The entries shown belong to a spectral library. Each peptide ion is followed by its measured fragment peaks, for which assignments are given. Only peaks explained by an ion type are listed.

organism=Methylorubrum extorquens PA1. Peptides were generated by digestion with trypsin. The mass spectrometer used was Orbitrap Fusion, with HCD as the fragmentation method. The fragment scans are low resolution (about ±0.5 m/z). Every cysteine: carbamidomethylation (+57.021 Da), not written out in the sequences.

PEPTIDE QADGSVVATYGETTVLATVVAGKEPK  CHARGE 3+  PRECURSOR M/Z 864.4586
200.13 339 b2
244.18 129 y2
298.18 110 b3-NH3
373.29 131 y3
459.16 148 b5
540.30 106 b6-H2O or y5-H2O
558.30 209 b6 or y5
629.47 324 y6
630.40 150 y6 isotope
728.63 206 y7
772.34 136 y15++
800.64 322 y16++
827.46 126 y8
928.79 196 y9
968.52 605 y19++
999.72 354 y10
1017.90 999 y20++ or b21++
1112.80 205 y11
Reliability: 99%

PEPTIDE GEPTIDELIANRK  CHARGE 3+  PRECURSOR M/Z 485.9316
129.13 434 y1-H2O
147.07 204 y1
159.13 411 a2
187.04 999 b2
417.24 174 y3
424.10 579 y11+++
428.30 118 b8++
488.29 587 y4
536.43 145 y9++
577.42 146 b11++
587.21 423 y10++
601.44 379 y5
602.36 134 y5 isotope
635.66 632 y11++
958.58 250 y8
Reliability: 99%

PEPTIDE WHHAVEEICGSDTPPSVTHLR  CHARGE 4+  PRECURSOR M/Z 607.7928
175.07 119 y1
316.32 138 b5++
453.79 999 y8++
501.88 430 b8++
504.35 153 y9++ or a4
526.27 159 y4
532.31 122 b4
581.97 131 b9++
625.27 333 y5
712.33 191 y6
809.53 405 y7
889.44 290 b7
890.46 108 b7 isotope
906.68 291 y8
907.63 175 y8 isotope
1002.62 165 b8 or b18++
Reliability: 99%

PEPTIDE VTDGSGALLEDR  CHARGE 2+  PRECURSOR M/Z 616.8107
173.07 999 a2
175.10 109 y1
183.25 46 b2-H2O
201.08 471 b2
290.10 107 y2
432.23 104 a5
515.38 59 y4-NH3
532.21 63 y4
567.44 50 y11++
607.95 78 parent-H2O++
645.35 86 y5
773.54 144 y7
860.56 116 y8
917.71 103 y9
1014.54 38 y10-H2O
1015.52 54 y10-NH3
1016.44 43 y10-NH3 isotope
1032.60 104 y10
Reliability: 99%